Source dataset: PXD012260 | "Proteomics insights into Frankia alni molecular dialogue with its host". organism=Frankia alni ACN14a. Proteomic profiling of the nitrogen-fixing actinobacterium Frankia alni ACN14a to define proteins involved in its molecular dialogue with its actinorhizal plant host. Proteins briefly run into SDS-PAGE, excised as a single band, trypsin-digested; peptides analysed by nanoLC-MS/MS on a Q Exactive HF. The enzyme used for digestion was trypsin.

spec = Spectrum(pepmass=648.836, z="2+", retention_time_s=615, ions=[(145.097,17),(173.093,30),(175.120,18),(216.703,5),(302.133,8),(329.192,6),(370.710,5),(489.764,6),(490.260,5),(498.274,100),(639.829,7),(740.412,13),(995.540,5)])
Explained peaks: 498.274 (y10++), 173.093 (b2), 175.120 (y1), 145.097 (a2), 740.412 (y7), 302.133 (b3), 639.829 (parent-H2O++), 329.192 (y3), 489.764 (y10-NH3++), 995.540 (y10), 370.710 (y7++)
Best hit: TAEPASPGTRPGR, probability 0.90
Theoretical neutral mass: 1295.6582 Da | Matched intensity: 96% | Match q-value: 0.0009 | Protein match: Transcriptional regulator (TetR-family) (FRAAL6055, Q0RCZ5) | Protein positions: 2-14 | Organism: Frankia alni | Measured neutral mass: 1295.657 Da